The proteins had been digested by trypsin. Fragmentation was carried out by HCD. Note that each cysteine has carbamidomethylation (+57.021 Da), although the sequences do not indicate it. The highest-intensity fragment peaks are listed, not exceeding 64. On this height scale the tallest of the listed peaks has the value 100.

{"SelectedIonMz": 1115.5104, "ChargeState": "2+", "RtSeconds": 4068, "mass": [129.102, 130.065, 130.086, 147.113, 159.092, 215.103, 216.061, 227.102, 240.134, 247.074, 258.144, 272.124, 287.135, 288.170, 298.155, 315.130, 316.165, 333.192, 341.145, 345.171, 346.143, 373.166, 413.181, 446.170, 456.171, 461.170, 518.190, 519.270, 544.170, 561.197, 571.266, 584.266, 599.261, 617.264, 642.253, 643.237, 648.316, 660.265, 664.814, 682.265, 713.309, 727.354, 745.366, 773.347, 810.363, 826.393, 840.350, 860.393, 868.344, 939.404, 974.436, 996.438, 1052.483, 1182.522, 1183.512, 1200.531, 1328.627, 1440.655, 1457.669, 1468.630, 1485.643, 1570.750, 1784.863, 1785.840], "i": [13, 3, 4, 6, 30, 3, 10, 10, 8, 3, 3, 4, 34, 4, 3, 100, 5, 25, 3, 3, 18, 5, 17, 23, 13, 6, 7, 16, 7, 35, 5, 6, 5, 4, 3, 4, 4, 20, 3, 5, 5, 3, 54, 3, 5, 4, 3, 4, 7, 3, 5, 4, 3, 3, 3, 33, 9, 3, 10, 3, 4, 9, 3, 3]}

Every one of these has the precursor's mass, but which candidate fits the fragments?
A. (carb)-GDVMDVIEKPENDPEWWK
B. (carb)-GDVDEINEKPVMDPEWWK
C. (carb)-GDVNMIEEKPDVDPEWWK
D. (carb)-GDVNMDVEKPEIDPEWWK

Chosen: A ((carb)-GDVMDVIEKPENDPEWWK). Matched fragment ions of the b and y series: 19 for A, 9 for B, 9 for C and 9 for D.

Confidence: confident, 99%
Fragment matches: 129.10 -> y1-H2O, 130.09 -> y1-NH3, 147.11 -> y1, 159.09 -> Imm-W, 215.10 -> int(DV), 216.06 -> b2, 227.10 -> int(PE), 240.13 -> int(EK-H2O), 247.07 -> int(MD), 258.14 -> int(EK), 287.14 -> a3, 315.13 -> b3, 316.17 -> y2-NH3, 333.19 -> y2, 341.15 -> int(PEN), 345.17 -> int(WW-CO), 346.14 -> int(DVM), 373.17 -> int(WW), 413.18 -> int(PEW), 446.17 -> b4, 456.17 -> int(PEND), 461.17 -> int(DVMD), 519.27 -> y3, 561.20 -> b5, 599.26 -> int(PEWW), 642.25 -> b6-H2O, 648.32 -> y4, 660.27 -> b6, 664.81 -> y10++, 682.27 -> int(PENDPE), 727.35 -> y5-H2O, 745.37 -> y5, 773.35 -> b7, 860.39 -> y6, 974.44 -> y7, 1182.52 -> y9-H2O, 1183.51 -> y9-NH3, 1200.53 -> y9, 1328.63 -> y10, 1457.67 -> y11, 1468.63 -> b13-NH3, 1485.64 -> b13, 1570.75 -> y12